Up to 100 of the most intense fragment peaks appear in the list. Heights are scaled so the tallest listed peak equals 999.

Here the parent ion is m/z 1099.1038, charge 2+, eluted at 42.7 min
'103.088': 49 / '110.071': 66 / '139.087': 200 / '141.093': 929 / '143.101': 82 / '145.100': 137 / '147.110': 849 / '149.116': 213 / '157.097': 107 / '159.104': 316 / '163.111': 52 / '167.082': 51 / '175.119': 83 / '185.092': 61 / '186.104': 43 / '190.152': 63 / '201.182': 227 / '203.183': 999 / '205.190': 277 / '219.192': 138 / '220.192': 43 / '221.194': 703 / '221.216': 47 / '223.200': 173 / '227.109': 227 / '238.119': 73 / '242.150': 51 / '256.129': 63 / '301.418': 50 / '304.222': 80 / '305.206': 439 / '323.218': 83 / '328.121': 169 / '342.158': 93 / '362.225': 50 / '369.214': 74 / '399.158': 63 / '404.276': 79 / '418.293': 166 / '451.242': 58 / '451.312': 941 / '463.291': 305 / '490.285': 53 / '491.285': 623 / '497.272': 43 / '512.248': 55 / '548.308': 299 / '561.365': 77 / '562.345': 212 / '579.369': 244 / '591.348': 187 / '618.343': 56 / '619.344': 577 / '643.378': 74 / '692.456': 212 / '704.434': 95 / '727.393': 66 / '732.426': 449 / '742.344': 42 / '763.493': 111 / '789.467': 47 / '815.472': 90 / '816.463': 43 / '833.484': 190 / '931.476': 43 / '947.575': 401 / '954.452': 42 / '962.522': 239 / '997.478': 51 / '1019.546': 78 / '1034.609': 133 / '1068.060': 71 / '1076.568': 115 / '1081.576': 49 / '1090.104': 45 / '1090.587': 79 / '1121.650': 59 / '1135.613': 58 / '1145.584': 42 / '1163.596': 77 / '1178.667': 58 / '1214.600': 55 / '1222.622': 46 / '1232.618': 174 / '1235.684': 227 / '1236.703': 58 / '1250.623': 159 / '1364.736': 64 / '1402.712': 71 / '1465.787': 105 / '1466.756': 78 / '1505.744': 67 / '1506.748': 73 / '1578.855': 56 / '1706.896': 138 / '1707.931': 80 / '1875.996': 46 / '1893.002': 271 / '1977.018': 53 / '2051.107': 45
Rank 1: (itraq8)-WGALTEGGSSPSALQK(itraq8)
ID confidence: confident
Alternative assignments: none
Modified residues: an iTRAQ 8-plex tag on the N-terminus and an iTRAQ 8-plex tag on K16 | Backbone bonds with an ion: 14 of 15 | Termini: one end was not made by the enzyme
Peak identities:
- int. SP-CO, 157.097
- int. SP-H2O, 167.082
- int. SP, 185.092
- int. PSA-H2O, 238.119
- int. LQ, 242.150
- int. PSA, 256.129
- int. PSAL, 369.214
- y1, 451.312
- a1, 463.291
- b1, 491.285
- int. PSALQ, 497.272
- b2, 548.308
- y2-H2O, 561.365
- y2-NH3, 562.345
- y2, 579.369
- a3, 591.348
- y10²⁺, 618.343
- b3, 619.344
- y3, 692.456
- a4, 704.434
- b4, 732.426
- y4, 763.493
- b5-H2O, 815.472
- y14-H2O²⁺, 816.463
- b5, 833.484
- y6, 947.575
- b6, 962.522
- b7, 1019.546
- y7, 1034.609
- b8, 1076.568
- p-H2O²⁺, 1090.104
- p-NH3²⁺, 1090.587
- y8, 1121.650
- b9-H2O, 1145.584
- b9, 1163.596
- y9, 1178.667
- a10, 1222.622
- b10-H2O, 1232.618
- y10, 1235.684
- b10, 1250.623
- y11, 1364.736
- y12, 1465.787
- b13, 1505.744
- b13 iso1, 1506.748
- y13, 1578.855
- y15, 1706.896

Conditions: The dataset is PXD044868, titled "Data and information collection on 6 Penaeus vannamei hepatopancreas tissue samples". Biological source: Penaeus vannamei. Peptides were produced with trypsin as the protease. The experiment used Q Exactive HF as its mass spectrometer.